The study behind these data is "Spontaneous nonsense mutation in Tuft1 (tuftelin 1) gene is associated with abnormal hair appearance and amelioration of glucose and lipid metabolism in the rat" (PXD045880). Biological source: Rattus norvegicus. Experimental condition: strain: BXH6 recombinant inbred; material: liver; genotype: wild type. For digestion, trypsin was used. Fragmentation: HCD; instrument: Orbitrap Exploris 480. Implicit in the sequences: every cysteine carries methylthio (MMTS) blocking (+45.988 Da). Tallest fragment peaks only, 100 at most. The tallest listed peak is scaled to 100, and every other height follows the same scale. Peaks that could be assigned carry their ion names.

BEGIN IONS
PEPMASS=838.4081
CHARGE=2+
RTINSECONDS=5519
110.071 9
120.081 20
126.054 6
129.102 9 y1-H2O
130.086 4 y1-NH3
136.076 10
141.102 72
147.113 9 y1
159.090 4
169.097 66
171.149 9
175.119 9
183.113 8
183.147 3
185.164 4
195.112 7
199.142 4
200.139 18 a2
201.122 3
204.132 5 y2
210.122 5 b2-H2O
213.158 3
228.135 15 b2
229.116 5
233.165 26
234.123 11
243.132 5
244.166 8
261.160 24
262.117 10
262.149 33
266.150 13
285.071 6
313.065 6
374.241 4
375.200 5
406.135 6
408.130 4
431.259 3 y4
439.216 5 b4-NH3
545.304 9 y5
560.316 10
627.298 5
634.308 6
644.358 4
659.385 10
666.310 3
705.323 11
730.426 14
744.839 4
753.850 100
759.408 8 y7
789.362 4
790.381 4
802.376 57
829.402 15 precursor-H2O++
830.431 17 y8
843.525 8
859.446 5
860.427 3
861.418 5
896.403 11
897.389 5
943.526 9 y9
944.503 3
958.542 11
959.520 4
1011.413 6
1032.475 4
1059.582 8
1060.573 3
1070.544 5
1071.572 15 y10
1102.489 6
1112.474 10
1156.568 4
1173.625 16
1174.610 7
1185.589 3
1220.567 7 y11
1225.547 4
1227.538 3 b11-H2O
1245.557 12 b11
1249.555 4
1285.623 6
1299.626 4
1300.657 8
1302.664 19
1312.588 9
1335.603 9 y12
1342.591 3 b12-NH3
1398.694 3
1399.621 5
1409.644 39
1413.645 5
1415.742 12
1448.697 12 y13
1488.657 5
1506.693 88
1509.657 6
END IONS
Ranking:
- QVIDCQLADVNNLGK (prob. 0.99)
Modifications: only the fixed ones | Precursor mass error: -3.1 ppm | Intensity explained: 16% | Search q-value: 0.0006 | Organism: Rattus norvegicus | Order taken from the database: Q1-V2, D9-V10, N12-L13